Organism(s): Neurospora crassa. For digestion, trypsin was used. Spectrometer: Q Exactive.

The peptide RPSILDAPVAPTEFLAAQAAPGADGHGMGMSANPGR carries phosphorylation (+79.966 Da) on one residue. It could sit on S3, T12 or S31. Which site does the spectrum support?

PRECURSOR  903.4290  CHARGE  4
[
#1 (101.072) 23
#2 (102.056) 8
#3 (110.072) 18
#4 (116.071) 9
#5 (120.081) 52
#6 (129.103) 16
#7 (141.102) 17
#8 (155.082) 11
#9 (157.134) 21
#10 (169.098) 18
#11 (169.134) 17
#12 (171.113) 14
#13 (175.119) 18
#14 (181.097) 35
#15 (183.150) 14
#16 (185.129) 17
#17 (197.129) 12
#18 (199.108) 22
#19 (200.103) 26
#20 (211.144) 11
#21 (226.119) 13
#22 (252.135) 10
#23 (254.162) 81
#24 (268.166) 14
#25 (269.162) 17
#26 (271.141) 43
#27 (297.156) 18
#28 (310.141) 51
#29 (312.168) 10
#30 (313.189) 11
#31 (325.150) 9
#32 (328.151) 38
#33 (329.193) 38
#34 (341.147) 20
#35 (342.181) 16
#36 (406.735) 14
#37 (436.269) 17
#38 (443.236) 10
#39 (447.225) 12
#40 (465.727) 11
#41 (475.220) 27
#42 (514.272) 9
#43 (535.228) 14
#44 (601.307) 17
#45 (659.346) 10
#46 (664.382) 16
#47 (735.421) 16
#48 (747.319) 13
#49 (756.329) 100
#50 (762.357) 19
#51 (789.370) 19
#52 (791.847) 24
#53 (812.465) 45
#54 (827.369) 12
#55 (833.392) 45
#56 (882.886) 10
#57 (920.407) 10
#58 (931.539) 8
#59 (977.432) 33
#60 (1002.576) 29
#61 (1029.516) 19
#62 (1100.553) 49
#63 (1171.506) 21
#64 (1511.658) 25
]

The site that agrees with b7 at 833.392, b9 at 1029.516 and b10 at 1100.553 is S3 and not T12. Checked against y16++ at 756.329, b7 at 833.392 and b10 at 1100.553: S3 fits, no fit for S31. Site = S3; peptide = RPS(ph)ILDAPVAPTEFLAAQAAPGADGHGMGMSANPGR.

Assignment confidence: 0.99
Assigned peaks: 101.072 [imm. Q], 102.056 [imm. E], 110.072 [imm. H], 120.081 [imm. F], 141.102 [int. AP-CO], 155.082 [int. PG], 157.134 [int. LA-CO], 169.098 [int. AP], 169.134 [int. PV-CO], 171.113 [int. VA], 175.119 [y1], 181.097 [int. PT-H2O], 185.129 [int. LA], 197.129 [int. PV], 199.108 [int. PT], 200.103 [int. AQ], 226.119 [int. APG], 254.162 [b2], 268.166 [int. APV], 271.141 [int. AAQ], 297.156 [int. AAPG], 310.141 [int. PTE-H2O], 312.168 [y3-NH3], 328.151 [int. PTE], 329.193 [y3], 341.147 [int. PGAD], 342.181 [int. AAQA], 436.269 [b4-H3PO4], 443.236 [y4], 465.727 [b8++], 475.220 [int. PTEF], 514.272 [y5], 535.228 [int. PGADGH], 601.307 [y6], 659.346 [int. PTEFLA], 664.382 [b6-H3PO4], 735.421 [b7-H3PO4], 747.319 [y16-H2O++], 756.329 [y16++], 762.357 [b6], 789.370 [y8], 791.847 [y17++], 827.369 [y18++], 833.392 [b7], 882.886 [y19-NH3++], 920.407 [y9], 931.539 [b9-H3PO4], 977.432 [y10], 1002.576 [b10-H3PO4], 1029.516 [b9], 1100.553 [b10], 1171.506 [y12], 1511.658 [y16]